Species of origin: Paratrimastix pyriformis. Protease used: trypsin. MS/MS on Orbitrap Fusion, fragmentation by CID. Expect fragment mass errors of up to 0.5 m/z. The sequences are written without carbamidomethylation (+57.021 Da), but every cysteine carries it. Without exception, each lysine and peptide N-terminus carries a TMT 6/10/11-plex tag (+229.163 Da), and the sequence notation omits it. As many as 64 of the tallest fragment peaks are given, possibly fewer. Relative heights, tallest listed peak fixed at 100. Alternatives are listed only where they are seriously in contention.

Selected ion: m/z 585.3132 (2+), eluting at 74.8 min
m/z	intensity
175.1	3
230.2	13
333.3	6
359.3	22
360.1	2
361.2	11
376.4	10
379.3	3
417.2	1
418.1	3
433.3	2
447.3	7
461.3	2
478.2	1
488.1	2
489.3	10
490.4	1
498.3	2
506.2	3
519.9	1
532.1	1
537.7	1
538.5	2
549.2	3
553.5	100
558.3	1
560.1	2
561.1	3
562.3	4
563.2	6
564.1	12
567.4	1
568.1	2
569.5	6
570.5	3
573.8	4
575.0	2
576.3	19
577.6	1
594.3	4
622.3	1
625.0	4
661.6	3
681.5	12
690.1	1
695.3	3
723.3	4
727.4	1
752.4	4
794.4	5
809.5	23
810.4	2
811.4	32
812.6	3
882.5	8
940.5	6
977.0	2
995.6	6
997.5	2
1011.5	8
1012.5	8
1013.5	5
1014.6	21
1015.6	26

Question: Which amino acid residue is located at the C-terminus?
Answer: Residue: arginine (R).

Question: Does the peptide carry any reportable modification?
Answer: Modifications to report: none.

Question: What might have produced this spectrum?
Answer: MTYADAIR
Confidence: 85%
Could also be: something unlisted, 15%

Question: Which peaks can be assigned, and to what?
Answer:
811.4 → b5
809.5 → y7
359.3 → y3
576.3 → p-H2O^2
361.2 → b1
882.5 → b6
995.6 → b7
333.3 → a1
794.4 → b5-NH3
175.1 → y1
810.4 → y7+i

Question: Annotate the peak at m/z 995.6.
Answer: You are looking at b7 at m/z 995.6, which corresponds to the first 7 residues (MTYADAI), charge 1+.

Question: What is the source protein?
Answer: asparagine--tRNA ligase (PAPYR_7293, A0ABQ8UDE5), residues 381 to 388.